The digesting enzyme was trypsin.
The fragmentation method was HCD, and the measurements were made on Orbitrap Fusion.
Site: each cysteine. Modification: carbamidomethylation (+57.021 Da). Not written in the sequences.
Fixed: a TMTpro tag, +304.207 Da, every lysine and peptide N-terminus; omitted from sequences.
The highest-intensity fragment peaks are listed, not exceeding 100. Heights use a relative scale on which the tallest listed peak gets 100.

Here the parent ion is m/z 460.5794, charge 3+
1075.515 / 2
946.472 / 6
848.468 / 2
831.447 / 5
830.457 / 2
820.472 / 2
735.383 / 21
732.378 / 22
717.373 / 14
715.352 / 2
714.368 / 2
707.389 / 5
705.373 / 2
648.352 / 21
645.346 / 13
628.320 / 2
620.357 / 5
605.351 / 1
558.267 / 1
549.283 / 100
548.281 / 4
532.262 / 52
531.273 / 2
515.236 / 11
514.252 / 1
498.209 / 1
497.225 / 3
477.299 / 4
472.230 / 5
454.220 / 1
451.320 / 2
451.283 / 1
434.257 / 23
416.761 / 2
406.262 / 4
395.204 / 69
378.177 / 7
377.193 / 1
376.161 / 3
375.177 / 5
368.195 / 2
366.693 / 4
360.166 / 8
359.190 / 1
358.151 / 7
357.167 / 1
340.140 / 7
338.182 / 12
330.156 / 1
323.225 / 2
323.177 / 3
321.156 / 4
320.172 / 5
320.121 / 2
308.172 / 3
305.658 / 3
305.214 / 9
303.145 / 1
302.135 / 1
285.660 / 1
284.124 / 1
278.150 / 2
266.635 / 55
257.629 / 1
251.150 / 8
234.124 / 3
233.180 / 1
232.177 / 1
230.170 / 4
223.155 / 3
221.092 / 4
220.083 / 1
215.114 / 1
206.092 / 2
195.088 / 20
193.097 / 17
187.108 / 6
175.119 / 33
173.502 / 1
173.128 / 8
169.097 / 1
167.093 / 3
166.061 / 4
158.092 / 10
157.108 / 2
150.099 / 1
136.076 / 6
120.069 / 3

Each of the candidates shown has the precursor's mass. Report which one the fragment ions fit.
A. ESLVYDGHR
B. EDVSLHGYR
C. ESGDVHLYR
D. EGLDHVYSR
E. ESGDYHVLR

Best fit: B

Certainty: almost certain
Fragment matches: 136.076 imm(Y); 157.108 y1-H2O+; 158.092 y1-NH3+; 167.093 int(HG-CO); 169.097 int(VS-H2O); 175.119 y1+; 187.108 int(VS); 193.097 int(GY-CO); 195.088 int(HG); 221.092 int(GY); 223.155 int(LH-CO); 251.150 int(LH); 266.635 y4++; 284.124 int(DVS-H2O); 302.135 int(DVS); 305.214 tag ion; 308.172 int(LHG); 320.172 y2-H2O+; 321.156 y2-NH3+; 323.177 y5++; 338.182 y2+; 358.151 int(HGY); 366.693 y6++; 377.193 y3-H2O+; 378.177 y3-NH3+; 395.204 y3+; 406.262 a1+; 434.257 b1+; 514.252 y4-H2O+; 515.236 y4-NH3+; 531.273 b2-H2O+; 532.262 y4+; 549.283 b2+; 620.357 a3+; 628.320 y5-NH3+; 645.346 y5+; 648.352 b3+; 707.389 a4+; 714.368 y6-H2O+; 715.352 y6-NH3+; 717.373 b4-H2O+; 732.378 y6+; 735.383 b4+; 820.472 a5+; 830.457 b5-H2O+; 831.447 y7+; 848.468 b5+; 946.472 y8+